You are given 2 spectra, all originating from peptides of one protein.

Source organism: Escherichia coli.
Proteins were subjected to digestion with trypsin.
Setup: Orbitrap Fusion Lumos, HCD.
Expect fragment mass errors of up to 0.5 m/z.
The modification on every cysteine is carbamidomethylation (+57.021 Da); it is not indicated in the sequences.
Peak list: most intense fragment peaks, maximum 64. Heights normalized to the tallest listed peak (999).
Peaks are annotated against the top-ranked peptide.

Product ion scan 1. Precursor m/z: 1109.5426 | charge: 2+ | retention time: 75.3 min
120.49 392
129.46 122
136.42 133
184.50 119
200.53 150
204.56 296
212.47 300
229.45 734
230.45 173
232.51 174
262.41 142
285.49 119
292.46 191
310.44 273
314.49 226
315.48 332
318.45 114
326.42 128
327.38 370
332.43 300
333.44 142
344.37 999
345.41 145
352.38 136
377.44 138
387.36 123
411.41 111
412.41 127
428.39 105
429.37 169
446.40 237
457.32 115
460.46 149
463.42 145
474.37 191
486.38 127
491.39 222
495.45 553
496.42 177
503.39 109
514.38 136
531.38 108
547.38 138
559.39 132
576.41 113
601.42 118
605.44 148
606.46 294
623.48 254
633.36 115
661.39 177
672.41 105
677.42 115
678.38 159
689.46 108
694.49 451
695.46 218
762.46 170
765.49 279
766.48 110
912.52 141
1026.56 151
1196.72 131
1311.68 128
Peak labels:
- 204.56: y2
- 332.43: y3
- 495.45: y4
- 623.48: y5
- 694.49: y6
- 765.49: y7
- 912.52: y8
- 1026.56: y9
- 1196.72: y11
- 1311.68: y12
- 229.45: b2
- 344.37: b3
- 491.39: b4
- 605.44: y5-H2O
- 606.46: y5-NH3
- 326.42: b3-H2O
- 327.38: b3-NH3
- 474.37: b4-NH3
- 678.38: b6-NH3
- 463.42: a4
- 677.42: b6-H2O or y6-NH3
- 120.49: immonium F
- 136.42: immonium Y
- 496.42: y4 isotope
- 766.48: y7 isotope
Candidate: NNDFFGLVDGLNFAAQYQGK
Conf.: very likely

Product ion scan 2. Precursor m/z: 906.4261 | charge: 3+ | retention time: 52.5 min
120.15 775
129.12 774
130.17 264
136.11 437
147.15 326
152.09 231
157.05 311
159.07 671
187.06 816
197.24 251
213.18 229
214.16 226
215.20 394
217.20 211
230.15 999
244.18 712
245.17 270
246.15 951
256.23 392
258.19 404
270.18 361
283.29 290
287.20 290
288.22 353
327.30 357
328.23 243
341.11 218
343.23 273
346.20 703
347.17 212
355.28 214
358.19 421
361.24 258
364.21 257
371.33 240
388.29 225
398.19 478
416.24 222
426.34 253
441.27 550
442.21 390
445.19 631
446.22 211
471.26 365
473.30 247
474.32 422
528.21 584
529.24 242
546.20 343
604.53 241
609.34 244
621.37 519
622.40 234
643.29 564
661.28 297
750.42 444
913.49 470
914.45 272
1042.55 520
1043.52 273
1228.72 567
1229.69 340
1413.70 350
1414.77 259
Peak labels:
- 346.20: y3
- 474.32: y4
- 621.37: y5
- 750.42: y6
- 913.49: y7
- 1042.55: y8
- 1228.72: y9
- 1413.70: y11
- 187.06: b2
- 288.22: b3
- 416.24: b4
- 643.29: b6
- 157.05: y1-H2O
- 270.18: b3-H2O
- 398.19: b4-H2O
- 388.29: a4
- 120.15: immonium F
- 136.11: immonium Y
- 159.07: immonium W
- 622.40: y5 isotope
- 914.45: y7 isotope
- 1043.52: y8 isotope
- 1229.69: y9 isotope
- 1414.77: y11 isotope
Candidate: GETQINDQLTGFGQWEYEFKGNR
Conf.: near certain

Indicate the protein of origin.
Putative outer membrane porin protein NmpC (nmpC, P21420).

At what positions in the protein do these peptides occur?
GETQINDQLTGFGQWEYEFKGNR (65-87), NNDFFGLVDGLNFAAQYQGK (159-178).

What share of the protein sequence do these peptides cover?
Out of 365 residues, 43; that is 12%.